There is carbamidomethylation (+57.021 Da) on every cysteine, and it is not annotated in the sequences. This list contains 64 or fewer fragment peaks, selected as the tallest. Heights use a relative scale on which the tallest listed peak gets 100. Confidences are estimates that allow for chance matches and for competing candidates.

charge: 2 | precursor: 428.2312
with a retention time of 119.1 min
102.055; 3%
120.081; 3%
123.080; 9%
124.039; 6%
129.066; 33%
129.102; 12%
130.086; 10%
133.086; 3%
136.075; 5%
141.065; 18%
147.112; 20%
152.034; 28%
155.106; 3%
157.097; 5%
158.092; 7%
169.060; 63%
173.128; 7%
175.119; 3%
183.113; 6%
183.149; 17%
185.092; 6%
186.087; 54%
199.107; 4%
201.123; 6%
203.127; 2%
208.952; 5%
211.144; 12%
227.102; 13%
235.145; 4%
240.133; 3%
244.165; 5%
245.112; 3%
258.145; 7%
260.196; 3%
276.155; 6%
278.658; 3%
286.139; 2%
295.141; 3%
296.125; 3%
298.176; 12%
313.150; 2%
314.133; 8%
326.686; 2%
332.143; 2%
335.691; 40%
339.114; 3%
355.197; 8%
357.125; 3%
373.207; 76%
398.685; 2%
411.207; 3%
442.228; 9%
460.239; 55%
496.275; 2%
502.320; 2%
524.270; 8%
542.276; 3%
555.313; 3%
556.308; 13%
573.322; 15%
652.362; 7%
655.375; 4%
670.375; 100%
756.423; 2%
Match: GQPLSPEK (99%)
Modified residues: none
Monoisotopic mass: 854.4498 Da
Error: -2.3 ppm
Organism: Homo sapiens
Order not shown by the fragments: G1-Q2
Ion assignments: 147.112 = y1 | 276.155 = y2 | 373.207 = y3 | 460.239 = y4 | 573.322 = y5 | 670.375 = y6 | 335.691 = y6²⁺ | 186.087 = b2 | 129.102 = y1-H2O | 130.086 = y1-NH3 | 258.145 = y2-H2O | 355.197 = y3-H2O | 442.228 = y4-H2O | 555.313 = y5-H2O | 652.362 = y6-H2O | 326.686 = y6-H2O²⁺ | 169.060 = b2-NH3 | 158.092 = a2 | 157.097 = int. SP-CO | 173.128 = int. LS-CO | 183.113 = int. LS-H2O | 183.149 = int. PL-CO | 185.092 = int. SP | 199.107 = int. PE-CO | 201.123 = int. LS | 211.144 = int. PL | 227.102 = int. PE | 296.125 = int. SPE-H2O | 298.176 = int. PLS | 314.133 = int. SPE | 524.270 = int. PLSPE | 102.055 = imm E

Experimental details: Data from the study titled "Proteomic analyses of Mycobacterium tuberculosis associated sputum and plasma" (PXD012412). The study's record names Mycobacterium tuberculosis and Homo sapiens. The digesting enzyme was trypsin. Tandem mass spectra were obtained on Q Exactive by means of HCD fragmentation.